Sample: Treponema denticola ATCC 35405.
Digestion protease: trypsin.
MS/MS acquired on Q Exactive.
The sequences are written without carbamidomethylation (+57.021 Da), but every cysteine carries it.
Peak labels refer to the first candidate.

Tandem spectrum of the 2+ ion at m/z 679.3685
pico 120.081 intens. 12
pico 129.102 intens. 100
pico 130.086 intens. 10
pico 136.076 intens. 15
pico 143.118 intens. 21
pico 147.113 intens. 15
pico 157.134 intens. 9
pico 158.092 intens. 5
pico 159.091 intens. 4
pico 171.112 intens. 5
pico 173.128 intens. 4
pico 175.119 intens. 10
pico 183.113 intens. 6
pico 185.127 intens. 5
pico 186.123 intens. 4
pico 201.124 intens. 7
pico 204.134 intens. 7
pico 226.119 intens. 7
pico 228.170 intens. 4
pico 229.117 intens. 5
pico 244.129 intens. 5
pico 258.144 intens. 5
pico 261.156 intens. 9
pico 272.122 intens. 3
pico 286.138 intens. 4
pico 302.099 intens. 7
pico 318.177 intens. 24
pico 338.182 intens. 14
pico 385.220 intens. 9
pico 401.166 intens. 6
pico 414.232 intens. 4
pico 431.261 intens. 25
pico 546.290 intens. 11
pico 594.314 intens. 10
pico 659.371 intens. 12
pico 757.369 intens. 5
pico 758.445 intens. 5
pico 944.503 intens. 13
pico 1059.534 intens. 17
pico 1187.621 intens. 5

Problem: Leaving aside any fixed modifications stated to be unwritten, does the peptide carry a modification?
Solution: Modifications to report: none.

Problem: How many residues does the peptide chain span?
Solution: Residues: 14.

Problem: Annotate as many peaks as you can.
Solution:
ion	m/z
y1	147.113
y2	204.134
y3	261.156
y4	318.177
y5	431.261
y6	546.290
y7	659.371
y8	758.445
y10	944.503
y11	1059.534
y12	1187.621
y12^2	594.314
b2	171.112
b4	414.232
y1-H2O	129.102
y1-NH3	130.086
y2-H2O	186.123
y3-NH3	244.129
a2	143.118
internal EV-CO	201.124
internal VK	228.170
internal EV	229.117
internal GEV	286.138
internal DGE	302.099
internal DGEV	401.166

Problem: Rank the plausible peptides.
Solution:
* AVKDGEVLDLGGGK: secure

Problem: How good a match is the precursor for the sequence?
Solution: Compared with the calculated m/z (679.3697), the error amounts to -1.8 ppm.